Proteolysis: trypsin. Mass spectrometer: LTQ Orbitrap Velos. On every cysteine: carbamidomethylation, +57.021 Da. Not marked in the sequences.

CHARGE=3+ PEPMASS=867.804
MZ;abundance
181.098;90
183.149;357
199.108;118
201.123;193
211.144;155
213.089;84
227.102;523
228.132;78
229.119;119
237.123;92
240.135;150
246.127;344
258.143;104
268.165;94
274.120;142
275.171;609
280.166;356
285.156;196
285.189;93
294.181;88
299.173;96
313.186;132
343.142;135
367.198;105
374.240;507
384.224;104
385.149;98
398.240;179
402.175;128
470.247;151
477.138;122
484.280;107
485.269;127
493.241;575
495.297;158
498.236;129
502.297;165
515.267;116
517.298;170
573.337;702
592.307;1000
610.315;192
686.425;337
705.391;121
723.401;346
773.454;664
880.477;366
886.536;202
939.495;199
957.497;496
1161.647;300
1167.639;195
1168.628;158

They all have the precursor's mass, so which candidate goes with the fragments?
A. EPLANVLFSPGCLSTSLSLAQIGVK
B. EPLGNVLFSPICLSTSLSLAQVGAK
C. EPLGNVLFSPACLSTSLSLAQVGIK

Chosen: B (EPLGNVLFSPICLSTSLSLAQVGAK). Matches (b and y ions) = 1 for A, 13 for B and 4 for C.

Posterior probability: 99%
Annotation: int. PL-28 at 183.149; a2 at 199.108; y2-17 at 201.123; int. PL at 211.144; b2 at 227.102; int. QV at 228.132; int. IC-28 at 246.127; y3-17 at 258.143; int. PLG at 268.165; int. IC at 274.120; y3 at 275.171; int. LGN at 285.156; int. AQV at 299.173; int. LAQ at 313.186; y4 at 374.240; int. LGNV at 384.224; y5-17 at 485.269; b5-18 at 493.241; y5 at 502.297; y6 at 573.337; b6-18 at 592.307; b6 at 610.315; y7 at 686.425; b7-18 at 705.391; b7 at 723.401; y8 at 773.454; y9 at 886.536; b9-18 at 939.495; b9 at 957.497; y12 at 1161.647; b11 at 1167.639